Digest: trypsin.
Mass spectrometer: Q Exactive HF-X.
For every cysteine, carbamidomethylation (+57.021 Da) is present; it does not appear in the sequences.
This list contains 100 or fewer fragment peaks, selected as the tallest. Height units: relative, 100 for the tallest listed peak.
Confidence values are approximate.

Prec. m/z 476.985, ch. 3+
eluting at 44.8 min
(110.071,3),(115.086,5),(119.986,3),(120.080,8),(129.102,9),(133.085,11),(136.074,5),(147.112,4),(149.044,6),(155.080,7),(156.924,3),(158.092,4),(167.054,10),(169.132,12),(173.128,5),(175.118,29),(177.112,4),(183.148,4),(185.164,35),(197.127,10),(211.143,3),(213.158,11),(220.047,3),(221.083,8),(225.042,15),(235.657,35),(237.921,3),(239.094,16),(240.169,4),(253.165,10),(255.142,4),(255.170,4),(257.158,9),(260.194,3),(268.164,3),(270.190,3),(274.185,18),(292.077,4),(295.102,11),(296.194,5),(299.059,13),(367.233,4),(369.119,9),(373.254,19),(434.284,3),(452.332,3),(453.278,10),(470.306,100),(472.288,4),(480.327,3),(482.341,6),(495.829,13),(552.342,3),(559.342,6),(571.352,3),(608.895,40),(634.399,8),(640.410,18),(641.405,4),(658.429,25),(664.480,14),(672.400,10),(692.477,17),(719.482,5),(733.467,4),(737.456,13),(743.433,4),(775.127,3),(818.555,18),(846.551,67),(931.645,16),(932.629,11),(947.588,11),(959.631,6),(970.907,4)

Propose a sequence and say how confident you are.
IVIRPLPGLPVVR (prob. 99%)

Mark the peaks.
155.080 internal PG
158.092 y(1)-NH3
169.132 internal PV-CO
175.118 y(1)
183.148 internal PL-CO
185.164 a(2)
197.127 internal PV
211.143 internal PL
213.158 b(2)
235.657 y(4)++
257.158 y(2)-NH3
268.164 internal LPG
270.190 internal IR
274.185 y(2)
296.194 internal PVV
367.233 internal GLPV
373.254 y(3)
453.278 y(4)-NH3
470.306 y(4)
480.327 internal IRPL
482.341 b(4)
608.895 y(11)++
640.410 y(6)
658.429 y(12)++
664.480 a(6)
692.477 b(6)
737.456 y(7)
818.555 a(8)
846.551 b(8)
931.645 a(9)
959.631 b(9)

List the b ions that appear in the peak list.
b2, b4, b6, b8 and b9.

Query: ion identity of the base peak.
m/z 470.306 corresponds to y(4), i.e. the last 4 residues (PVVR), charge 1+.